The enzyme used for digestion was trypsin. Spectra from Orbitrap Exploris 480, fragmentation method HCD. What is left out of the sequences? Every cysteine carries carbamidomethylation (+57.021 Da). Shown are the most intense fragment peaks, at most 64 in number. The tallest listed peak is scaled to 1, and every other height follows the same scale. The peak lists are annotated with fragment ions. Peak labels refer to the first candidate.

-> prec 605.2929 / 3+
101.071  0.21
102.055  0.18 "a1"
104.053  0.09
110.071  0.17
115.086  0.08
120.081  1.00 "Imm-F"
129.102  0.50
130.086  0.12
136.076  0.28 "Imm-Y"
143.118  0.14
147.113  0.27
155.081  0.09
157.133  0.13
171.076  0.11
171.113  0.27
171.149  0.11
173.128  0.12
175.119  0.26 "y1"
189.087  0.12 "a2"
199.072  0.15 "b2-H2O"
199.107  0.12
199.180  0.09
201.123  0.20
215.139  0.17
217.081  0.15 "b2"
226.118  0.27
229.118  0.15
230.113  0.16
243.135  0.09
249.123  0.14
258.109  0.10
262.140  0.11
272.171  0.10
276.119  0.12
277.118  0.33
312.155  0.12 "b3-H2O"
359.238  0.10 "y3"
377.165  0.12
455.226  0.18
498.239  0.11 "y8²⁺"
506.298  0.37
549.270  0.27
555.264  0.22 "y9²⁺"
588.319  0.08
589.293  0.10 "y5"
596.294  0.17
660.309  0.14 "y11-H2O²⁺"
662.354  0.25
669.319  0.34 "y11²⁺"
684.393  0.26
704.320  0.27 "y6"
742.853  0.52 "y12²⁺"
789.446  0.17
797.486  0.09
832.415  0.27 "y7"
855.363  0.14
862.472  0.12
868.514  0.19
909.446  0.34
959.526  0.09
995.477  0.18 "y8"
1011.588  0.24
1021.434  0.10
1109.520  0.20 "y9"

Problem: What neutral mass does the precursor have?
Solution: Applying (m/z − 1.00728) × 3 yields 1812.857 Da.

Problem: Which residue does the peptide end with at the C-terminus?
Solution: Arginine, i.e. R.

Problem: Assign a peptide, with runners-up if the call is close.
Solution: ESIFEVNYKDDDAIR
ID confidence: 0.99
Probably co-isolated: VVEHECTPSILGMVDK/3 at m/z 605.30, with y1 (147.11) | y2 (262.14) | y5 (549.27) | y6 (662.35) | b7 (855.36) | y8 (862.47) | y9 (959.53)